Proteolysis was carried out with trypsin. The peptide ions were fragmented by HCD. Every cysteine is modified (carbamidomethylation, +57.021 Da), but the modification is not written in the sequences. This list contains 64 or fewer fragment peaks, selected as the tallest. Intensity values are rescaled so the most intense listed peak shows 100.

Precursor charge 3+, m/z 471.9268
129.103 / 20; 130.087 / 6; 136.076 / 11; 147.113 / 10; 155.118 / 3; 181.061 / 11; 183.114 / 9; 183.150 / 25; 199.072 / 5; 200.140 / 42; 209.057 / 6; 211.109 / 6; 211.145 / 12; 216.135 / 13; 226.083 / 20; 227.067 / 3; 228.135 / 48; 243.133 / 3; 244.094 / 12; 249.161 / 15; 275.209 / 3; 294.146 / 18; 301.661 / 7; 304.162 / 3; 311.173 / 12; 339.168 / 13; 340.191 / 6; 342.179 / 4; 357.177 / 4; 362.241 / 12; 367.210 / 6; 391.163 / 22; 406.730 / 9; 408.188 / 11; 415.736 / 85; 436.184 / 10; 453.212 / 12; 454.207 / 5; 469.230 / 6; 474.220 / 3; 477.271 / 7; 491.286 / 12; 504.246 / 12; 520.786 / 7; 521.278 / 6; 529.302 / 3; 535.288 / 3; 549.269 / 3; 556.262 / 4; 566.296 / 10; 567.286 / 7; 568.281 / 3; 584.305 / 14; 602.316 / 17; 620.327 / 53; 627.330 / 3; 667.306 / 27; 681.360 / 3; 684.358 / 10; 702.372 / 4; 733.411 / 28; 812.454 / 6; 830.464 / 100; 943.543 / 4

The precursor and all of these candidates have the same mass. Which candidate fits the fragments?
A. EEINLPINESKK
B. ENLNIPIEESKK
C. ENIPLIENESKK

ENLNIPIEESKK, candidate B.

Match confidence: 0.99
Peak assignments:
y1 147.11
y2 275.21
y3 362.24
y4 491.29
y5 620.33
y6 733.41
y6++ 367.21
y7 830.46
y7++ 415.74
y8 943.54
y9++ 529.30
b2 244.09
b3 357.18
b5 584.31
b6 681.36
y1-H2O 129.10
y1-NH3 130.09
y5-H2O 602.32
y5-H2O++ 301.66
y7-H2O 812.45
y7-H2O++ 406.73
y9-NH3++ 520.79
b2-H2O 226.08
b2-NH3 227.07
b3-H2O 339.17
b4-H2O 453.21
b5-H2O 566.30
internal IP-CO 183.15
internal NL-CO 200.14
internal IP 211.15
internal SK 216.14
internal NL 228.14
internal IE 243.13
internal NLN 342.18
internal PIEE 469.23
internal EESK 474.22
internal PIEES 556.26
internal PIEESK 684.36